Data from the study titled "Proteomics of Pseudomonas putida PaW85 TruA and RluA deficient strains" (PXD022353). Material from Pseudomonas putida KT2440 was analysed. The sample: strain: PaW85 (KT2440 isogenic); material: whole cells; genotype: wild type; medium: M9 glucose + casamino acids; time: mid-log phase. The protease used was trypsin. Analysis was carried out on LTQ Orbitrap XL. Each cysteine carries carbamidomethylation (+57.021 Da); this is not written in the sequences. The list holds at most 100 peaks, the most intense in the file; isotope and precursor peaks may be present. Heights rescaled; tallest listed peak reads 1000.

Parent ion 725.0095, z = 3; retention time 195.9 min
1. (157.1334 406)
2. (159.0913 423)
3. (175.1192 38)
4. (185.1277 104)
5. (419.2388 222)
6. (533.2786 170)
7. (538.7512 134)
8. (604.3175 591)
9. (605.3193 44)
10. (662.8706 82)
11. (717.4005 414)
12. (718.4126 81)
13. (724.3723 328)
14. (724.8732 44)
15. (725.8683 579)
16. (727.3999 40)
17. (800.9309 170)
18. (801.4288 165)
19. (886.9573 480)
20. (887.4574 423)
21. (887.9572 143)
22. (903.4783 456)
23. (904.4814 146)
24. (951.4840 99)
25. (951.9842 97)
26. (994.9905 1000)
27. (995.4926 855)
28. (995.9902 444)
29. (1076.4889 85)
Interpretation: VWDQNANENAQWLANPFR - 90%
PTMs: none | Mass error: -3.2 ppm | Share of listed intensity explained: 36% | Bonds covered: 6 of 17 | From protein: Thymidylate synthase (thyA, Q88CN9) | Taxon: Pseudomonas putida | Precursor neutral mass: 2172.007 Da | Residues the ladder does not order: V1-Q11, P16-F17
Fragment matches:
mz,ion
175.1192,y1
419.2388,y3
533.2786,y4
604.3175,y5
717.4005,y6
903.4783,y7
157.1334,internal-LA-CO
185.1277,internal-LA
159.0913,immonium W
605.3193,y5 M+1
904.4814,y7 M+1